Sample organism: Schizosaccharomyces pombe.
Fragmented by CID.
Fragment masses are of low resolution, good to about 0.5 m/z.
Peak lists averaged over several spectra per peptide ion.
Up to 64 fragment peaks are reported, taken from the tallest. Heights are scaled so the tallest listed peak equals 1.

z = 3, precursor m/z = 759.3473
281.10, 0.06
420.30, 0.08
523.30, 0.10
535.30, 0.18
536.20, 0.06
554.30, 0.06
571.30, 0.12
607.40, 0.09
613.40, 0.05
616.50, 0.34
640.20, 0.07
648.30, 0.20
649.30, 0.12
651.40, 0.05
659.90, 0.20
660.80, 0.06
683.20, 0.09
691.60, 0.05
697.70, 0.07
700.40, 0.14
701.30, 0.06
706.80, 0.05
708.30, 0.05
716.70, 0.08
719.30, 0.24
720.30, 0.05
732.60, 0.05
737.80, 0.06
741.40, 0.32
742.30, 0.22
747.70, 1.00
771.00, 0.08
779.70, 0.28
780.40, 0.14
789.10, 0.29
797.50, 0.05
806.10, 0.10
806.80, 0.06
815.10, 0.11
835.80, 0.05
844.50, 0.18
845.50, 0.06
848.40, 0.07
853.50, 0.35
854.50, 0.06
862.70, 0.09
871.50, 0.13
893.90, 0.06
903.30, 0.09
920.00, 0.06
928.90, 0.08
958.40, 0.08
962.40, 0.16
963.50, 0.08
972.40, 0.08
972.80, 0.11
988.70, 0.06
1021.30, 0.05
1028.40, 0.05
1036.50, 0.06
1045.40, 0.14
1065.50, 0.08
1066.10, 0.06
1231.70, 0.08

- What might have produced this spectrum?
  VSNGNVEGSNSPTANEALDSDAK
Probability correct: 99%
Close rivals: none

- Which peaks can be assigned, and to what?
  420.30: y4
535.30: y5
648.30: y6
719.30: y7
848.40: y8
962.40: y9
1231.70: y12
616.50: y12++
659.90: y13++
716.70: y14++
789.10: y16++
853.50: y17++
903.30: y18++
988.70: y20++
571.30: b6
700.40: b7
958.40: b10
523.30: b11++
815.10: b17++
871.50: b18++
928.90: b19++
972.80: b20++
1065.50: b22++
607.40: y12-H2O++
554.30: b6-NH3
683.20: b7-NH3
1028.40: b11-NH3
613.40: b13-H2O++
806.10: b17-H2O++
920.00: b19-H2O++
844.50: b9 or y17-H2O++
1045.40: b11 or y21++
536.20: y5 isotope
720.30: y7 isotope